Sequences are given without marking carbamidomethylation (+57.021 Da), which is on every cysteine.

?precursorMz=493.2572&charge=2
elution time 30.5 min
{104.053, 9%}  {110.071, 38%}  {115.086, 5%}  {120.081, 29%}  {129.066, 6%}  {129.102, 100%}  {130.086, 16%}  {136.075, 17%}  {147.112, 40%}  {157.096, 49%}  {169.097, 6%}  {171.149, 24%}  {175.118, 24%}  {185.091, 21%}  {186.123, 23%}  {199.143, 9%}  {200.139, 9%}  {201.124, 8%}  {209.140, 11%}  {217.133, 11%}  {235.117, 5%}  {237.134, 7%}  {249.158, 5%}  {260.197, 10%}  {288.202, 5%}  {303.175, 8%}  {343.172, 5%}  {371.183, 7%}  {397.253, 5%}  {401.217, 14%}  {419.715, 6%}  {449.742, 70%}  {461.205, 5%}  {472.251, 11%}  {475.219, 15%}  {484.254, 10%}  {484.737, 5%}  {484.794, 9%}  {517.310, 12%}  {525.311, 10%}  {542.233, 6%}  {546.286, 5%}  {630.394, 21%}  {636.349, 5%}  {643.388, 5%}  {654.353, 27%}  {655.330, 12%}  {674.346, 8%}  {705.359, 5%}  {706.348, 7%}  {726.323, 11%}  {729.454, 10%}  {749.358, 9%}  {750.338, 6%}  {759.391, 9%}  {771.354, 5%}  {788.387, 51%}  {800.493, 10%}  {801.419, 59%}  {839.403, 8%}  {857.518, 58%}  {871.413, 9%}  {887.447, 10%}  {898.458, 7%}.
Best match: SPFEQHIK
Est. probability: 0.99
Not ruled out: none found
Modified residues: none
Molecular formula: C45H68N12O13
Monoisotopic mass: 984.5029 Da
Cleavages seen: 7 of 7
Protein match: FAM3 metabolism regulating signaling molecule C (Fam3c, G3IDN7)
Protein's organism: Cricetulus griseus
Measured neutral mass: 984.500 Da
Assignments: 110.071: immonium H, 120.081: immonium F, 129.102: y(1)-H2O, 130.086: y(1)-NH3, 147.112: y(1), 157.096: a(2), 185.091: b(2), 260.197: y(2), 397.253: y(3), 401.217: y(6)++, 449.742: y(7)++, 461.205: b(4), 484.254: parent-H2O++, 484.737: parent-NH3++, 525.311: y(4), 542.233: FEQH internal, 636.349: y(5)-H2O, 654.353: y(5), 726.323: b(6), 801.419: y(6), 839.403: b(7)
Another precursor seems to contribute: KGAVITQIR, 2+, precursor 493.31. Ions: 175.118: y(1), 186.123: b(2), 288.202: y(2), 517.310: y(4), 630.394: y(5), 800.493: y(7), 857.518: y(8)

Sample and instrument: Sample origin: Cricetulus griseus. Sample conditions: strain: CHO-K1 (monoclonal antibody producing); material: cells; medium: SFM-II; treatment: temperature shift to 31 °C. Enzyme: trypsin. For these measurements the instrument was Orbitrap Eclipse and fragmentation was done by HCD.